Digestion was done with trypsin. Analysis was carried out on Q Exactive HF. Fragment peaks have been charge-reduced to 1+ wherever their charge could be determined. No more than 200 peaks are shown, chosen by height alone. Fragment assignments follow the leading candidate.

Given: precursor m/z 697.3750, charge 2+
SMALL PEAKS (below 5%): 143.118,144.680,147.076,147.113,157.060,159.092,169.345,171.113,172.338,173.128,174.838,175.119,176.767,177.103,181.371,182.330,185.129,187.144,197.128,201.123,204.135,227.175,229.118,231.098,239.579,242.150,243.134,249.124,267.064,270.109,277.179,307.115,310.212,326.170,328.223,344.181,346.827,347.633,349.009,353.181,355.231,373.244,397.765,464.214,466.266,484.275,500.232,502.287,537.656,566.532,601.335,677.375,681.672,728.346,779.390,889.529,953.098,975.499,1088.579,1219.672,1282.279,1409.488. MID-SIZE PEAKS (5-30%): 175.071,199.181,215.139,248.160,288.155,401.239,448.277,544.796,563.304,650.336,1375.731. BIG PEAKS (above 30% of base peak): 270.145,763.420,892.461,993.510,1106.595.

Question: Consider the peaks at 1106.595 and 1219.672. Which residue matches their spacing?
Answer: Taking the difference yields 113.077, in agreement with leucine or isoleucine (L/I), residue mass 113.084.

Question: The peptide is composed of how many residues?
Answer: 13 residues.

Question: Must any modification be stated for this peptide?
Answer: Negative.

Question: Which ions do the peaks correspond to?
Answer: 147.113 -> y1; 248.160 -> y2; 448.277 -> y4; 563.304 -> y5; 650.336 -> y6; 763.420 -> y7; 892.461 -> y8; 993.510 -> y9; 1106.595 -> y10; 1219.672 -> y11; 175.071 -> b2; 288.155 -> b3; 401.239 -> b4; 502.287 -> b5; 975.499 -> y9-H2O; 1088.579 -> y10-H2O; 544.796 -> y10-H2O++; 601.335 -> y11-H2O++; 157.060 -> b2-H2O; 270.145 -> b3-H2O; 484.275 -> b5-H2O; 147.076 -> a2; 373.244 -> a4; 173.128 -> internal SL-CO; 187.144 -> internal LT-CO; 197.128 -> internal LT-H2O; 199.181 -> internal LL-CO; 201.123 -> internal SL; 215.139 -> internal LT; 227.175 -> internal LL; 231.098 -> internal TE; 243.134 -> internal EL; 310.212 -> internal LLT-H2O; 326.170 -> internal LTE-H2O; 328.223 -> internal LLT; 344.181 -> internal LTE

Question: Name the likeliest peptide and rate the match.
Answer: SSLLTELSDSLTK 99%

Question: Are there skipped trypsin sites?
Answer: None were missed.

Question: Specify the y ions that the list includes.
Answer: y1, y2, y4, y5, y6, y7, y8, y9, y10 and y11.